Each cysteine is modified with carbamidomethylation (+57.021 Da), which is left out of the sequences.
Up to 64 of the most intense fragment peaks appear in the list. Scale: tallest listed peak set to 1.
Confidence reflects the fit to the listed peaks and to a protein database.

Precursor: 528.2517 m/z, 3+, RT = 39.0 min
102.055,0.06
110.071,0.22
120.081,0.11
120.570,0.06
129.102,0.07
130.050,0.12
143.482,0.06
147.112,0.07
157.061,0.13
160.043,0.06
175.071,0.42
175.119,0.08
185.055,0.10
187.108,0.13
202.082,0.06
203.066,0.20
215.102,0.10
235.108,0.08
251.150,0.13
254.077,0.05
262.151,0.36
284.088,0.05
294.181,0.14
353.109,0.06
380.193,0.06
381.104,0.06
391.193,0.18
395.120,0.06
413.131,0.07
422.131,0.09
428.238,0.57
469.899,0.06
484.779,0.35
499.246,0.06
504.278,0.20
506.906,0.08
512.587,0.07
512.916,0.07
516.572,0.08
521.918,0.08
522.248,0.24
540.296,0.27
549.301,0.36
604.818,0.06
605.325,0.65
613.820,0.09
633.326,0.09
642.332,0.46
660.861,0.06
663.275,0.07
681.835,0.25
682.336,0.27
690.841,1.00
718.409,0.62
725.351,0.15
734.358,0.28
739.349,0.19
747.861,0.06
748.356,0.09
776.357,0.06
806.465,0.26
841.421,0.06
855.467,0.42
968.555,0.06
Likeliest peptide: DSN(-17.03)GEEIHLTLESR 0.90
Calculated mass: 1581.7271 Da
Share of listed intensity explained: 74%
Bond coverage: 13 of 13
Organism: Caenorhabditis elegans
Measured neutral mass: 1581.733 Da
Stretches of unproven order: none
Fragment annotation:
102.055,0.06 "immonium E"
110.071,0.22 "immonium H"
120.081,0.11 "none"
120.570,0.06 "none"
129.102,0.07 "none"
130.050,0.12 "none"
143.482,0.06 "none"
147.112,0.07 "none"
157.061,0.13 "none"
160.043,0.06 "none"
175.071,0.42 "a2"
175.119,0.08 "y1"
185.055,0.10 "b2-H2O"
187.108,0.13 "none"
202.082,0.06 "none"
203.066,0.20 "b2"
215.102,0.10 "none"
235.108,0.08 "none"
251.150,0.13 "int IH"
254.077,0.05 "none"
262.151,0.36 "y2"
284.088,0.05 "int N(-17.03)GE"
294.181,0.14 "none"
353.109,0.06 "none"
380.193,0.06 "int EIH"
381.104,0.06 "none"
391.193,0.18 "y3"
395.120,0.06 "none"
413.131,0.07 "int N(-17.03)GEE"
422.131,0.09 "none"
428.238,0.57 "y7++"
469.899,0.06 "none"
484.779,0.35 "y8++"
499.246,0.06 "none"
504.278,0.20 "y4"
506.906,0.08 "none"
512.587,0.07 "none"
512.916,0.07 "none"
516.572,0.08 "none"
521.918,0.08 "none"
522.248,0.24 "precursor-H2O+++"
540.296,0.27 "y9-H2O++"
549.301,0.36 "y9++"
604.818,0.06 "y10-H2O++"
605.325,0.65 "y5"
613.820,0.09 "y10++"
633.326,0.09 "y11-H2O++"
642.332,0.46 "y11++"
660.861,0.06 "none"
663.275,0.07 "none"
681.835,0.25 "y12-H2O++"
682.336,0.27 "y12-H2O++ iso1"
690.841,1.00 "y12++"
718.409,0.62 "y6"
725.351,0.15 "y13-H2O++"
734.358,0.28 "y13++"
739.349,0.19 "none"
747.861,0.06 "none"
748.356,0.09 "none"
776.357,0.06 "none"
806.465,0.26 "none"
841.421,0.06 "none"
855.467,0.42 "y7"
968.555,0.06 "y8"

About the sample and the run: The analysed material came from Caenorhabditis elegans. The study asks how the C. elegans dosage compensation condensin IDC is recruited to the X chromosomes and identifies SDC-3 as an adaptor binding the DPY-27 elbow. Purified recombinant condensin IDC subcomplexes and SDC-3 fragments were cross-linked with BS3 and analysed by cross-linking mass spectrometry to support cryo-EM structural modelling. Conditions of this sample: treatment: BS3 cross-linking; dose: 0.5 mM BS3; extract: in-gel trypsin digest of cross-linked bands. Protease for the digest: trypsin. Acquired on Orbitrap Ascend.